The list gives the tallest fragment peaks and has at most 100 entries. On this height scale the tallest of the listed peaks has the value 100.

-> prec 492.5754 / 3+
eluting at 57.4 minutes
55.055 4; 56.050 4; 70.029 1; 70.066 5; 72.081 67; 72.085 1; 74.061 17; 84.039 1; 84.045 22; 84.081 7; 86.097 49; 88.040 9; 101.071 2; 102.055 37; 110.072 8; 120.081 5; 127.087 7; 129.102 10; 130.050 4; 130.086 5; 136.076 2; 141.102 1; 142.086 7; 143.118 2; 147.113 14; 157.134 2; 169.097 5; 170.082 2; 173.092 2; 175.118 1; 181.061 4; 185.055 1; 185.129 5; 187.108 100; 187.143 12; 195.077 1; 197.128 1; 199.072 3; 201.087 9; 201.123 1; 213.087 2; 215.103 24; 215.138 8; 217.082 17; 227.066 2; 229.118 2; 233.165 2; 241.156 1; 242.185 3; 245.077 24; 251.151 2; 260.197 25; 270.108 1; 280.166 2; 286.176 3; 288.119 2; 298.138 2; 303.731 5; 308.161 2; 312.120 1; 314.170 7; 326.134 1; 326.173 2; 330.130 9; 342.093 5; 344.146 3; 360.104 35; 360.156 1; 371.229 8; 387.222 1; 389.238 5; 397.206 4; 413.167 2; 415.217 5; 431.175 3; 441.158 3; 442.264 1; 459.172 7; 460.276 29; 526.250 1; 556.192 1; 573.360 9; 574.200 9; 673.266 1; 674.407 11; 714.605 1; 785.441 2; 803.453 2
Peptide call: DVDEDVETLAELK
Reliability: 99%
Monoisotopic mass: 1474.7039 Da | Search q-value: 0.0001 | From protein: Trigger factor (tig, A0A3F3GZ32) | Residues: 258-270 | Species: Fructobacillus tropaeoli | Neutral mass: 1474.704 Da | Order not shown by the fragments: D1-V2
What each peak is: 147.113 [y(1) +K] | 74.061 [y(1)++] | 260.197 [y(2) +L] | 389.238 [y(3) +E] | 460.276 [y(4) +A] | 573.360 [y(5) +L] | 674.407 [y(6) +T] | 803.453 [y(7) +E] | 215.103 [b(2) +DV] | 330.130 [b(3) +D] | 459.172 [b(4) +E] | 574.200 [b(5) +D] | 673.266 [b(6) +V] | 129.102 [y(1)-H2O] | 130.086 [y(1)-NH3] | 242.185 [y(2)-H2O] | 371.229 [y(3)-H2O] | 442.264 [y(4)-H2O] | 785.441 [y(7)-H2O] | 312.120 [b(3)-H2O] | 441.158 [b(4)-H2O] | 556.192 [b(5)-H2O] | 88.040 [a(1)] | 187.108 [a(2)] | 431.175 [a(4)] | 157.134 [internal LA-CO] | 173.092 [internal AE-CO] | 185.129 [internal LA] | 187.143 [internal TL-CO] | 197.128 [internal TL-H2O] | 201.087 [internal AE] | 201.123 [internal VE-CO] | 215.138 [internal TL] | 217.082 [internal DE-CO] | 227.066 [internal DE-H2O] | 229.118 [internal VE] | 245.077 [internal DE] | 286.176 [internal TLA] | 314.170 [internal LAE] | 326.134 [internal VDE-H2O] | 342.093 [internal DED-H2O] | 344.146 [internal VDE] | 360.104 [internal DED] | 415.217 [internal ETLA] | 72.081 [imm(V)] | 84.045 [imm(E-H2O)] | 84.081 [imm(K-NH3)] | 86.097 [imm(L/I)] | 102.055 [imm(E)]

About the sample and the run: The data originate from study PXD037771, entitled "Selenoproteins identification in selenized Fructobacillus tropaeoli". This one is from Fructobacillus tropaeoli. Experimental condition: strain: CRL 2034; material: cell-free extract; medium: MRSf; time: 24 h growth; extract: size-exclusion chromatography selenium peak fraction, trypsin digest. Proteolysis: trypsin. Mass spectrometer: Q Exactive HF. Fragmentation method: HCD.